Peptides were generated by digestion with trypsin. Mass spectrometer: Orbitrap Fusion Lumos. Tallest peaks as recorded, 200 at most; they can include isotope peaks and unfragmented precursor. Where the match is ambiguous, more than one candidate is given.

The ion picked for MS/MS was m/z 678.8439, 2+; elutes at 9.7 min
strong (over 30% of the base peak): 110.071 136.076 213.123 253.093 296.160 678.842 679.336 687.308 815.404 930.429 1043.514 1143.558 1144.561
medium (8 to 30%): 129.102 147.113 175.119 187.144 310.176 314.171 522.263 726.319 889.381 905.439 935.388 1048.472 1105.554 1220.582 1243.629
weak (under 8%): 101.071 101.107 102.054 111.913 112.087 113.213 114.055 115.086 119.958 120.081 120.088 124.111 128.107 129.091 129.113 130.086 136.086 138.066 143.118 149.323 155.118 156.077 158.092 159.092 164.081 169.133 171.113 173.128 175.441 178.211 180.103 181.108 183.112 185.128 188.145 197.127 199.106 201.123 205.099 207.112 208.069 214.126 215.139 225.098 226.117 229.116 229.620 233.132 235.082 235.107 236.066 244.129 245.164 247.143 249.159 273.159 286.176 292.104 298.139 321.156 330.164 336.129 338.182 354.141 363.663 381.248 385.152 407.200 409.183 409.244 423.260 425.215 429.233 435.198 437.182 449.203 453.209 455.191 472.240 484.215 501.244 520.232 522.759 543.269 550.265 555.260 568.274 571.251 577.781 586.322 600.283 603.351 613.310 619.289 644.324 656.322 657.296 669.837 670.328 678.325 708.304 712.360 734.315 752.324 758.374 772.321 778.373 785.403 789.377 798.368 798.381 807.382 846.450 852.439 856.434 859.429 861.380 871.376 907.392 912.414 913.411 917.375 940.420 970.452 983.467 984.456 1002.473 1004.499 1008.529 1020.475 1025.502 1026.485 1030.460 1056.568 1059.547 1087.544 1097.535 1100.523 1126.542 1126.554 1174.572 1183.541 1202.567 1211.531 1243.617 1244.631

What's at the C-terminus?
Arginine, i.e. R.

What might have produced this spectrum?
[+42.0106]-AVTLDKDAYYR (99%)

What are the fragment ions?
101.11: Imm-K
112.09: Imm-R-NH3
114.06: b1
129.11: Imm-R
136.08: Imm-Y
158.09: y1-NH3
173.13: internal-VT-CO
175.12: y1
183.11: internal-VT-H2O
185.13: a2
187.14: internal-TL-CO
197.13: internal-TL-H2O
201.12: internal-VT
207.11: internal-AY-CO
213.12: b2
214.13: b2 13C
215.14: internal-TL
229.12: internal-LD
235.11: internal-AY
244.13: internal-DK
286.18: a3
296.16: b3-H2O
314.17: b3
321.16: y2-NH3
330.16: internal-TLD
338.18: y2
409.24: b4-H2O
429.23: internal-VTLD
472.24: internal-LDKD
484.22: y3-NH3
501.24: y3
522.26: y8++
555.26: y4-NH3
613.31: y10-H2O++
669.84: parent-H2O++
670.33: parent-NH3++
678.84: parent++
687.31: y5
785.40: b7
798.38: y6-NH3
815.40: y6
856.43: b8
912.41: y7-H2O
913.41: y7-NH3
930.43: y7
1002.47: b9-NH3
1025.50: y8-H2O
1026.49: y8-NH3
1043.51: y8
1126.55: y9-H2O
1243.63: y10
1244.63: y10 13C

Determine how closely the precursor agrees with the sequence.
The calculated m/z is 678.8433, so the error is +0.8 ppm.